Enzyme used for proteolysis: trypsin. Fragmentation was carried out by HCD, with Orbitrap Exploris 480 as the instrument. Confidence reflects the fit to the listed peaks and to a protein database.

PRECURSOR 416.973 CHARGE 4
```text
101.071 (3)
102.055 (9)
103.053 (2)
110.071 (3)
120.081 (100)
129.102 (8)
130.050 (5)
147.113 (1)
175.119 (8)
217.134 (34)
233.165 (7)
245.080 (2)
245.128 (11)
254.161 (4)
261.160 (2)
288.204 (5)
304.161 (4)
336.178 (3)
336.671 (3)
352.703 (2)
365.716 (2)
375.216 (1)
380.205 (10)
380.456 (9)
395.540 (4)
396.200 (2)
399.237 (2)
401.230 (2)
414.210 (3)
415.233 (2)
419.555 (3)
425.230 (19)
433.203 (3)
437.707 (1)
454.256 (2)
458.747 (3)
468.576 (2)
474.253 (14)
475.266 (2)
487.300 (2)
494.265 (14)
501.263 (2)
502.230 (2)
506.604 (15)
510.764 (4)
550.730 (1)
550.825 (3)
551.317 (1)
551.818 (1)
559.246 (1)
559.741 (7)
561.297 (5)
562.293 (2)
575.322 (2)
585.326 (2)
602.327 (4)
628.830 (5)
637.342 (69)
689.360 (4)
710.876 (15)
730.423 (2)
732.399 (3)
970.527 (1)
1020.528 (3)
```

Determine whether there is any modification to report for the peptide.
The answer is no.

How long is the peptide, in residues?
13 amino acid residues.

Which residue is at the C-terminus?
Arginine, R.

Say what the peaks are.
- y1, 175.119
- y2, 304.161
- y3, 433.203
- y4, 561.297
- y5, 689.360
- y8, 1020.528
- y8 2+, 510.764
- y10 2+, 637.342
- y10 3+, 425.230
- y11 2+, 710.876
- y11 3+, 474.253
- y12 3+, 506.604
- y12 4+, 380.205
- b2, 245.128
- y5-H2O 2+, 336.178
- y5-NH3 2+, 336.671
- y10-NH3 2+, 628.830
- a2, 217.134
- internal PR, 254.161
- internal FPR, 401.230
- internal PRPPH, 585.326
- imm Q, 101.071
- imm E, 102.055
- imm H, 110.071
- imm F, 120.081
- y12 4+ isotope, 380.456

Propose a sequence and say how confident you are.
FPFPRPPHQKEER
Confidence: almost certain